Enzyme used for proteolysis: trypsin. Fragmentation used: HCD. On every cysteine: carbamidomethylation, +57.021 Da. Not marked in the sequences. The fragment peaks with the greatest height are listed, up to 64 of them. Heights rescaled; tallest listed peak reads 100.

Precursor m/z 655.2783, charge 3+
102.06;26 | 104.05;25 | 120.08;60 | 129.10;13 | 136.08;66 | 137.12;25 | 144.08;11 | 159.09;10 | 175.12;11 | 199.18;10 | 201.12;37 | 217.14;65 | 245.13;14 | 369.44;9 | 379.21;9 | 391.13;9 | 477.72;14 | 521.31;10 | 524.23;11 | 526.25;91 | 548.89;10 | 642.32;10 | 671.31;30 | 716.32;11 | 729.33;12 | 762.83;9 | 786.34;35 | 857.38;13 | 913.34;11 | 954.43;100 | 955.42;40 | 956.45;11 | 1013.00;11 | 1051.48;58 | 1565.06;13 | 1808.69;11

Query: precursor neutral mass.
The m/z less the proton mass (1.00728), all multiplied by 3, is 1962.813 Da.

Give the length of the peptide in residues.
16 amino acid residues.

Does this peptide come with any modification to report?
Yes. What should be reported: oxidation on M5.

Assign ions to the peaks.
  102.06 imm(E)
  104.05 imm(M)
  120.08 imm(F)
  136.08 imm(Y)
  175.12 y1
  217.14 a2
  245.13 b2
  379.21 y3
  477.72 y8^2
  526.25 y9^2
  671.31 y5
  786.34 y6
  857.38 y7
  913.34 b7
  954.43 y8
  1051.48 y9

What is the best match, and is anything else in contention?
MLYDM[Oxidation]ENPPADEYFGR, very high, 98%

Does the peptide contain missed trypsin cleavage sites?
No missed cleavages.

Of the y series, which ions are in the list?
y1, y3, y5, y6, y7, y8 and y9.

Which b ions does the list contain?
b2 and b7.